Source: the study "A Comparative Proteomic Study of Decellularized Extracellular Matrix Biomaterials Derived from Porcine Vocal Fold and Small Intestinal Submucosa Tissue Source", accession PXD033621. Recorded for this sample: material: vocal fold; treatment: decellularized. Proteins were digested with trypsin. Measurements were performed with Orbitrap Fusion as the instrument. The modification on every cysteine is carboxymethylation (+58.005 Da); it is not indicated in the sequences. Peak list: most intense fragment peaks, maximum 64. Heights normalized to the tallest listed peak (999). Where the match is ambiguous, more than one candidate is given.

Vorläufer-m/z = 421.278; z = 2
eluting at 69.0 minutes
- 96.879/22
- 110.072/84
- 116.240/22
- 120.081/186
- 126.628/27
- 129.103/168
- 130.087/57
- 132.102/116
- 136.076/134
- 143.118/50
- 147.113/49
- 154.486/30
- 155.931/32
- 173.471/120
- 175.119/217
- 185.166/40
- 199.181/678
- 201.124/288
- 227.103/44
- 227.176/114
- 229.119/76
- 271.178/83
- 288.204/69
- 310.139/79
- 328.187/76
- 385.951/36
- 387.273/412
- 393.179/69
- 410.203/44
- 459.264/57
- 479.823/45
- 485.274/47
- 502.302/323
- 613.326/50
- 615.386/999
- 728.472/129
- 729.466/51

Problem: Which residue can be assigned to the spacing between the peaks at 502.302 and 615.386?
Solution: A difference of 113.084 is observed; it matches leucine or isoleucine (L/I), residue mass 113.084.

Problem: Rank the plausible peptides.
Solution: LIIDVIR (firm, 98%)

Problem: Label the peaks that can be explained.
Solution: 175.119 y1 | 199.181 a2 | 201.124 int. ID-CO | 227.176 b2 | 229.119 int. ID | 271.178 y2-NH3 | 288.204 y2 | 328.187 int. IDV | 387.273 y3 | 485.274 y4-NH3 | 502.302 y4 | 615.386 y5 | 728.472 y6

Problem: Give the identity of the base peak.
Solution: m/z 615.386 is labelled y5, which refers to the last 5 residues (IDVIR), charge 1+.